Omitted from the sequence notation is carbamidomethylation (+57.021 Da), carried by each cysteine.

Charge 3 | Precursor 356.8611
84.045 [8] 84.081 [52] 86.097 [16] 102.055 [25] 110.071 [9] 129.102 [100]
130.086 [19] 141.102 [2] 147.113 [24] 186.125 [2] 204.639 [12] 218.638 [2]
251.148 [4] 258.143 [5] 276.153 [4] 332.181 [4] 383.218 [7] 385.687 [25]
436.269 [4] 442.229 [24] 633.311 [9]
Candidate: GKIHEEVEK
Confidence: 0.99
Modifications: none; Chemical formula: C46H77N13O16; Monoisotopic mass: 1067.5611 Da; Error: +0.3 ppm; Matched intensity: 92%; Backbone bonds with an ion: 5 of 8; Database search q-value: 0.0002; Neutral mass: 1067.561 Da; Residues the ladder does not order: G1-K2, E5-V7
Peak identities: 84.045 immonium E-H2O, 84.081 immonium K-NH3, 86.097 immonium L/I, 102.055 immonium E, 110.071 immonium H, 129.102 y1-H2O, 130.086 y1-NH3, 141.102 b3-H2O 2+, 147.113 y1, 186.125 b2, 218.638 b4 2+, 258.143 y2-H2O, 276.153 y2, 385.687 y6 2+, 436.269 b4, 442.229 y7 2+, 633.311 y5

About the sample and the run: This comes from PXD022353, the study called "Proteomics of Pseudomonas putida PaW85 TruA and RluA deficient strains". Organism: Pseudomonas putida KT2440. Sample details: strain: PaW85 (KT2440 isogenic); material: whole cells; genotype: wild type; medium: M9 glucose + casamino acids; time: mid-log phase. For digestion, trypsin was used. The spectra were recorded on LTQ Orbitrap XL.